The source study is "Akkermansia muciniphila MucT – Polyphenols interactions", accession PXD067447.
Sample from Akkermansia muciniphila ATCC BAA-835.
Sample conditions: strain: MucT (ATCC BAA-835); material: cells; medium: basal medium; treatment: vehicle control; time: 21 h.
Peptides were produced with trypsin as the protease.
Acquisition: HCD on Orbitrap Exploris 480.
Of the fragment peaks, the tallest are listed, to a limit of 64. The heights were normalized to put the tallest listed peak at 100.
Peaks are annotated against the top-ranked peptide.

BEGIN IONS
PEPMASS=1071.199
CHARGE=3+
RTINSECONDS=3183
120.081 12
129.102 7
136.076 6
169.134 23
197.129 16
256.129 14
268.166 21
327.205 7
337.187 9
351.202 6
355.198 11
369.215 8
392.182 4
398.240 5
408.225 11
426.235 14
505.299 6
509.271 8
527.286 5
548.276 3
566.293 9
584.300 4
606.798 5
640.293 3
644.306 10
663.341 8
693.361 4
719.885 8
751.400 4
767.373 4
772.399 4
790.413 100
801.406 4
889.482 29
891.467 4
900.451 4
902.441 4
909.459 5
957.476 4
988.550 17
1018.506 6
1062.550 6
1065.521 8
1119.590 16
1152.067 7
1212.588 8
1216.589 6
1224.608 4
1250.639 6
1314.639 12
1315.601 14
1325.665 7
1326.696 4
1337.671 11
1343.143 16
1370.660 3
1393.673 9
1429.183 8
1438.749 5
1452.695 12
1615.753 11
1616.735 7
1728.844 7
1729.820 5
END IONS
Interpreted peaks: 120.08 -> imm(F); 129.10 -> y1-H2O; 136.08 -> imm(Y); 169.13 -> internal PV-CO; 197.13 -> internal PV; 256.13 -> b3; 268.17 -> internal APV; 327.21 -> a4; 337.19 -> b4-H2O; 355.20 -> b4; 369.22 -> internal PVAT; 392.18 -> internal LYD; 398.24 -> a5; 408.23 -> b5-H2O; 426.24 -> b5; 505.30 -> y4; 509.27 -> b6-H2O; 527.29 -> b6; 566.29 -> b7-H2O; 584.30 -> b7; 644.31 -> internal PGMTEK; 663.34 -> b8-H2O; 693.36 -> y6; 772.40 -> y7-H2O; 790.41 -> y7; 889.48 -> y8; 891.47 -> b10-H2O; 909.46 -> b10; 988.55 -> y9; 1018.51 -> y29+++; 1065.52 -> p-NH3+++; 1119.59 -> y10; 1152.07 -> y21++; 1216.59 -> y22++; 1250.64 -> y11; 1314.64 -> y24++; 1337.67 -> y12; 1343.14 -> y25++; 1370.66 -> b15; 1393.67 -> y26++; 1429.18 -> y27++; 1452.70 -> y13; 1615.75 -> y14; 1728.84 -> y15
Candidate peptides:
- SAPVATGPVEGAADFILYDSMMVVPGMTEKK (almost certain, 99%)
PTMs: none | Backbone bonds with an ion: 20 of 30 | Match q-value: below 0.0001 | Protein: Putative ATP/GTP-binding protein (Amuc_0066, B2ULC2) | Location: 264-294 | Observed mass: 3210.575 Da | Order not shown by the fragments: S1-A2, P8-V9, G11-F15, G26-M27, T28-K31